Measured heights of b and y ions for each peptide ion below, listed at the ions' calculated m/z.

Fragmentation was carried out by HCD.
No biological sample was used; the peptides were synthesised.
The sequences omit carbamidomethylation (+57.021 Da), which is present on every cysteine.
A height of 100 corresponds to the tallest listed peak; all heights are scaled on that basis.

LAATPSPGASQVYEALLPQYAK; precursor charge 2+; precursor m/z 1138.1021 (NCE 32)
| 1918.991 | 5 | y18
| 1821.938 | 1 | y17
| 1734.906 | 7 | y16
| 1637.853 | 1 | y15
| 1509.795 | 5 | y13
| 1422.763 | 2 | y12
| 1294.704 | 5 | y11
| 1195.636 | 12 | y10
| 1080.568 | 2 | b12
| 1032.572 | 6 | y9
| 1010.523 | 2 | y19(2+)
| 959.999 | 9 | y18(2+)
| 911.473 | 2 | y17(2+)
| 903.530 | 6 | y8
| 867.957 | 26 | y16(2+)
| 766.409 | 2 | b9
| 719.409 | 17 | y6
| 606.325 | 100 | y5
| 541.298 | 5 | b6
| 509.272 | 3 | y4
| 454.266 | 1 | b5
| 381.213 | 15 | y3
| 357.213 | 14 | b4
| 256.166 | 20 | b3
| 218.150 | 4 | y2
| 185.128 | 22 | b2
| 147.113 | 3 | y1

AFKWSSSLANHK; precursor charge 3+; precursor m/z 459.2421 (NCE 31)
| 1029.511 | 26 | y9
| 907.467 | 3 | b8
| 843.432 | 30 | y8
| 794.383 | 14 | b7
| 756.400 | 17 | y7
| 707.351 | 10 | b6
| 669.368 | 35 | y6
| 652.841 | 10 | y11(2+)
| 620.319 | 12 | b5
| 582.336 | 45 | y5
| 579.307 | 43 | y10(2+)
| 533.287 | 13 | b4
| 515.259 | 14 | y9(2+)
| 469.252 | 100 | y4
| 454.237 | 6 | b8(2+)
| 398.215 | 28 | y3
| 378.704 | 4 | y7(2+)
| 354.179 | 1 | b6(2+)
| 347.208 | 3 | b3
| 335.188 | 13 | y6(2+)
| 310.663 | 1 | b5(2+)
| 291.672 | 17 | y5(2+)
| 284.172 | 30 | y2
| 235.130 | 6 | y4(2+)
| 219.113 | 12 | b2
| 147.113 | 14 | y1

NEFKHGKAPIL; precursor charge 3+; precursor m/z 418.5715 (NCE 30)
| 912.469 | 13 | b8
| 841.432 | 5 | b7
| 735.451 | 13 | y7
| 713.337 | 6 | b6
| 598.392 | 10 | y6
| 570.332 | 13 | y10(2+)
| 561.806 | 24 | b10(2+)
| 505.811 | 7 | y9(2+)
| 505.264 | 32 | b9(2+)
| 456.738 | 20 | b8(2+)
| 391.161 | 8 | b3
| 368.229 | 16 | y7(2+)
| 342.239 | 16 | y3
| 245.186 | 6 | y2
| 244.093 | 27 | b2
| 132.102 | 100 | y1

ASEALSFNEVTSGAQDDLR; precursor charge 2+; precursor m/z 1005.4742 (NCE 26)
| 1651.792 | 2 | y15
| 1538.708 | 41 | y14
| 1451.676 | 23 | y13
| 1364.633 | 1 | b14
| 1304.608 | 46 | y12
| 1236.574 | 2 | b12
| 1190.565 | 23 | y11
| 1149.542 | 7 | b11
| 1061.522 | 45 | y10
| 1048.495 | 16 | b10
| 962.454 | 100 | y9
| 949.426 | 20 | b9
| 926.440 | 4 | y17(2+)
| 861.918 | 8 | y16(2+)
| 861.406 | 50 | y8
| 826.400 | 10 | y15(2+)
| 820.384 | 4 | b8
| 774.374 | 41 | y7
| 769.858 | 2 | y14(2+)
| 726.342 | 2 | y13(2+)
| 717.353 | 13 | y6
| 706.341 | 6 | b7
| 646.315 | 21 | y5
| 559.272 | 12 | b6
| 518.257 | 14 | y4
| 472.240 | 26 | b5
| 403.230 | 8 | y3
| 359.156 | 39 | b4
| 288.203 | 17 | y2
| 288.119 | 16 | b3
| 175.119 | 9 | y1
| 159.076 | 2 | b2

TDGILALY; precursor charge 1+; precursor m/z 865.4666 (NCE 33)
| 684.393 | 8 | b7
| 571.309 | 63 | b6
| 500.271 | 32 | b5
| 479.286 | 4 | y4
| 387.187 | 83 | b4
| 366.202 | 2 | y3
| 295.165 | 37 | y2
| 274.103 | 100 | b3
| 217.082 | 14 | b2
| 182.081 | 6 | y1

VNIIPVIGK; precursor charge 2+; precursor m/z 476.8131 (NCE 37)
| 853.551 | 4 | y8
| 749.492 | 2 | b7
| 739.508 | 7 | y7
| 626.424 | 24 | y6
| 513.340 | 100 | y5
| 416.287 | 7 | y4
| 327.203 | 15 | b3
| 317.218 | 63 | y3
| 257.173 | 3 | y5(2+)
| 214.119 | 90 | b2
| 204.134 | 29 | y2
| 147.113 | 8 | y1

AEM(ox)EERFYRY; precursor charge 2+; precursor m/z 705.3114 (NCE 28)
| 1072.440 | 17 | b8
| 909.377 | 11 | b7
| 762.309 | 11 | b6
| 669.793 | 6 | y9(2+)
| 648.314 | 44 | y4
| 614.774 | 72 | b9(2+)
| 605.271 | 100 | y8(2+)
| 531.754 | 22 | y7(2+)
| 501.246 | 22 | y3
| 477.165 | 6 | b4
| 402.711 | 78 | y5(2+)
| 348.122 | 17 | b3
| 338.182 | 28 | y2
| 201.087 | 56 | b2
| 182.081 | 17 | y1

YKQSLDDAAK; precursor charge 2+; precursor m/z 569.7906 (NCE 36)
| 992.468 | 4 | b9
| 975.511 | 8 | y9
| 921.431 | 3 | b8
| 850.394 | 8 | b7
| 847.416 | 75 | y8
| 719.357 | 100 | y7
| 632.325 | 29 | y6
| 519.241 | 45 | y5
| 488.259 | 42 | y9(2+)
| 420.224 | 44 | b3
| 404.214 | 55 | y4
| 292.166 | 69 | b2
| 289.187 | 69 | y3
| 218.150 | 45 | y2
| 147.113 | 60 | y1